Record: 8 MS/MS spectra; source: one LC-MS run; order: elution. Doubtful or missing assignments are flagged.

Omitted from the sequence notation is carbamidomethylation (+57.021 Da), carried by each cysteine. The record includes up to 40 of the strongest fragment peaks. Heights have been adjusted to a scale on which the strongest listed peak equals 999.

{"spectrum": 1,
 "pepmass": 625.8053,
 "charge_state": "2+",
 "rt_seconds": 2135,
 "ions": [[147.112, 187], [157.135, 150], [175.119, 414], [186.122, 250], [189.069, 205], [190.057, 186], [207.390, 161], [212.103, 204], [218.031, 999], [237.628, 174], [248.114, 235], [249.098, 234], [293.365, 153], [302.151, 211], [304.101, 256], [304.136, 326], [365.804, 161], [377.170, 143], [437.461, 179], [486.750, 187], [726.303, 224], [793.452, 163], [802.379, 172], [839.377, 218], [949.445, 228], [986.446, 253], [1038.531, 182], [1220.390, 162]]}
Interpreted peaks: 147.112 (y1), 189.069 (b2), 302.151 (b3), 802.379 (y7), 949.445 (y8)
Hits: {"GMIFVCSATHK": "75%"}
Observed mass: 1249.596 Da

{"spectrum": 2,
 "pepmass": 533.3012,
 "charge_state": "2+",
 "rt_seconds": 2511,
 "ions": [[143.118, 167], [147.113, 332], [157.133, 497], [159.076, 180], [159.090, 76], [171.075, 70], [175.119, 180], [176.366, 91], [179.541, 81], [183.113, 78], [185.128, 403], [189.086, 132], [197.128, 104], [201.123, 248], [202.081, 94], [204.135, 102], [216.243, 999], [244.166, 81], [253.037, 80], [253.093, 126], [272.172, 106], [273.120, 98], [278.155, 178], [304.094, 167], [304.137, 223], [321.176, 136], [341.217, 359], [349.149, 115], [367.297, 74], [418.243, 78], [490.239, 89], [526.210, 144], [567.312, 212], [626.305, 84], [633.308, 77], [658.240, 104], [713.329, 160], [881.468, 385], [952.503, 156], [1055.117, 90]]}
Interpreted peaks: 147.113 (y1), 157.133 (a2), 185.128 (b2), 202.081 (SGG internal), 244.166 (a3), 273.120 (ASGG internal), 321.176 (y3), 567.312 (y5), 881.468 (y9), 952.503 (y10)
Hits: {"LASGGLFVSSK": "80%"}
Observed mass: 1064.588 Da

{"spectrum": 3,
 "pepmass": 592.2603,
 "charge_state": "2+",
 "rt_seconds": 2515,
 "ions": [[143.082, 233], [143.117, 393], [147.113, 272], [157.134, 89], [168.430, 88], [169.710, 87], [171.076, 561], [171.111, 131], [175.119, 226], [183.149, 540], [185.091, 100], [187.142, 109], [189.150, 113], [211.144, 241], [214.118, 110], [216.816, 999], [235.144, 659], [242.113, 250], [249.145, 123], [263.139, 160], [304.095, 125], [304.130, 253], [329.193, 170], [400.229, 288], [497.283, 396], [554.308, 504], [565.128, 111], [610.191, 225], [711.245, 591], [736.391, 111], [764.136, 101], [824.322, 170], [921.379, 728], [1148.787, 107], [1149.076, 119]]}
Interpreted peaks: -
Hits: no confident match
Observed mass: 1182.506 Da

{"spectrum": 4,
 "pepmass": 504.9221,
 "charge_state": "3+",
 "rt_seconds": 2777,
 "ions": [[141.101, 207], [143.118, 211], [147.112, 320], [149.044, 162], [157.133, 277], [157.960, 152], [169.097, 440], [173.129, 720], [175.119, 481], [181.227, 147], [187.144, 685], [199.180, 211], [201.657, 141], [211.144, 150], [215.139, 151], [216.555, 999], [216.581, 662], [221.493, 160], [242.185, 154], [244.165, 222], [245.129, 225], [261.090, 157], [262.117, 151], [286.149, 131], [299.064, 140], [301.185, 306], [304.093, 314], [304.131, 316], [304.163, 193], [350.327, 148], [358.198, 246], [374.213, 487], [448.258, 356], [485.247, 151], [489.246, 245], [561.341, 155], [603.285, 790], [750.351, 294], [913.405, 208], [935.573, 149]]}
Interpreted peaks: -
Hits: unidentified
Observed mass: 1511.744 Da

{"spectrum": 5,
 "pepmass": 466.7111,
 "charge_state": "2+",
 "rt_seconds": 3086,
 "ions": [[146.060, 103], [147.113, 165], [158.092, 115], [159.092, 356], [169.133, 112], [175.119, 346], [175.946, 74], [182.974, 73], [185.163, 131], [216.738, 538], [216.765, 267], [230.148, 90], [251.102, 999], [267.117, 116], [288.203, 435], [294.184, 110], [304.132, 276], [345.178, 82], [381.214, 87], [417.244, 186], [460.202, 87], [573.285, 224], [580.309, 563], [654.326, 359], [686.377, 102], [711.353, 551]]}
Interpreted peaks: 147.113 (y1), 159.092 (imm(W)), 251.102 (a2), 294.184 (y2), 381.214 (y3), 654.326 (y5)
Hits: {"DYWSSFK": "60%"}
Observed mass: 931.408 Da
Apparently also in the isolation window: TKDDIIMYEIR, 3+, precursor 466.24. Ions: 175.119 (y1), 230.148 (b2), 288.203 (y2), 345.178 (b3), 417.244 (y3), 460.202 (b4), 573.285 (b5), 580.309 (y4), 686.377 (b6), 711.353 (y5)

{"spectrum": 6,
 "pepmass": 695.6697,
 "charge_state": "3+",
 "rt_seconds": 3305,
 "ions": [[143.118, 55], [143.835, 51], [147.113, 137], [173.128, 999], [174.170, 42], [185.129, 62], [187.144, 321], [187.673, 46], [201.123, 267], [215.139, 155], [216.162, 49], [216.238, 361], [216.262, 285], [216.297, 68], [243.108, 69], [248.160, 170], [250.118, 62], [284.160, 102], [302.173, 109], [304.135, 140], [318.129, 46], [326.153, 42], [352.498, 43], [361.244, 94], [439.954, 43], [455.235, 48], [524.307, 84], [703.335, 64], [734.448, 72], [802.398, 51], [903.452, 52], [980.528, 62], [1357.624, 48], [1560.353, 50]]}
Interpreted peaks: -
Hits: unidentified
Observed mass: 2083.987 Da

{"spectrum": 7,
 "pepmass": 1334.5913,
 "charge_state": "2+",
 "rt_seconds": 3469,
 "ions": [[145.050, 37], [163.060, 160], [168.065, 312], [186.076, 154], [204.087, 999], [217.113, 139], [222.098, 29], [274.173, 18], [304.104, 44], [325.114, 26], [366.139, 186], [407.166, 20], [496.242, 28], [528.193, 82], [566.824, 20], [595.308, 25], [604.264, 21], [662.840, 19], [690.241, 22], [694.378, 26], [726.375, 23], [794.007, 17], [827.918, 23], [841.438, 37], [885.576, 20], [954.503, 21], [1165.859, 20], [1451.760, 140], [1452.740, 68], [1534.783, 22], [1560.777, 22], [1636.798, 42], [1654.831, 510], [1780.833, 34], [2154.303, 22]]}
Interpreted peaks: -
Hits: no reliable match
Observed mass: 2667.168 Da

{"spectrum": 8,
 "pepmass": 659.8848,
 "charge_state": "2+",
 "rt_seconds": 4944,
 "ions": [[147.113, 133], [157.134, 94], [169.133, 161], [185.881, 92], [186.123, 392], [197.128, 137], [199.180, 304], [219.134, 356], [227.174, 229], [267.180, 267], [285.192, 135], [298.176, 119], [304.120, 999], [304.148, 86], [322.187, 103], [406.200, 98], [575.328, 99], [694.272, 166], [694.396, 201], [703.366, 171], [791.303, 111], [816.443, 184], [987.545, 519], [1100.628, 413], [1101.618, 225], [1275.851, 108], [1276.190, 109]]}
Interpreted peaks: 186.123 (b2), 219.134 (y2), 267.180 (b3-H2O), 285.192 (b3), 298.176 (PVT internal), 703.366 (PVTYLE internal), 987.545 (b9), 1100.628 (b10)
Hits: {"GKVPVTYLELLS": "85%"}
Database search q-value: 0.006 | Observed mass: 1317.755 Da

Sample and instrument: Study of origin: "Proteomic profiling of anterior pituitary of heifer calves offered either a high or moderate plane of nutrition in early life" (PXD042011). Sample source (organism): Bos taurus. The sample: material: anterior pituitary; time: 21 weeks of age. The proteins had been digested by trypsin. Mass spectrometer: Q Exactive HF. Fragmentation method: HCD.